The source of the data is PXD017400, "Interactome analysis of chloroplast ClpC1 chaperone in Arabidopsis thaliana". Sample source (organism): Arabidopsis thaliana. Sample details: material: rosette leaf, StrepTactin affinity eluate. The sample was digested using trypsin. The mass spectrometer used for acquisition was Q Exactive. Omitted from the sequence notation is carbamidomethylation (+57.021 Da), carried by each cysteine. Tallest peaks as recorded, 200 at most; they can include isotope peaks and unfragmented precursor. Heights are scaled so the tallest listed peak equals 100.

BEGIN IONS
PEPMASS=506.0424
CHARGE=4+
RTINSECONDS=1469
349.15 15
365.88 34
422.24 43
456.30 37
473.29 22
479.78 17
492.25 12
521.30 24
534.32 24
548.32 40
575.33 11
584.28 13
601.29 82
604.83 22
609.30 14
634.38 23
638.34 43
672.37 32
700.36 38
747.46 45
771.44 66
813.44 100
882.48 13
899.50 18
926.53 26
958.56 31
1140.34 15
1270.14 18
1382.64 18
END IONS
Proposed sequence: RQHVIIPNHILVPEAER - 0.99
Molecular formula: C90H149N29O24
Calculated monoisotopic mass: 2020.1330 Da
Precursor mass error: +3.7 ppm
Backbone bonds with an ion: 9 of 16
Cleavage: one end was not made by the enzyme
Identified fragments: b9+++ 365.88, b3 422.24, b8++ 479.78, b4 521.30, b9++ 548.32, int(PNHIL) 575.33, y5-NH3 584.28, y5 601.29, b5 634.38, y6 700.36, b6 747.46, y7 813.44, y8 926.53, b8 958.56